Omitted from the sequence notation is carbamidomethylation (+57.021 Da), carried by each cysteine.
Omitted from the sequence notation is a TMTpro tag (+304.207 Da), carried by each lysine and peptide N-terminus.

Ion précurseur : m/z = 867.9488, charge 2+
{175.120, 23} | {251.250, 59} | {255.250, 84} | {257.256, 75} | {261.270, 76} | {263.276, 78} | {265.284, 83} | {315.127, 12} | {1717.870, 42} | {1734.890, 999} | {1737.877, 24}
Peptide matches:
1) TNQVQEENEALR - 60%
2) another sequence or form - 40%
Measured neutral mass: 1733.883 Da
Marked peaks:
y1	175.120
precursor	1734.890

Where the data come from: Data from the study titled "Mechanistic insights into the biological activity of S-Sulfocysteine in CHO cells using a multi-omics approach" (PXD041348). Species of origin: Cricetulus griseus. Sample conditions: run type: fraction series; strain: CHO-K1 GS; material: cells; extract: tryptic peptides, high pH reversed-phase fraction; fraction: fraction 1. The digestion used trypsin. Analysis was carried out on timsTOF Pro.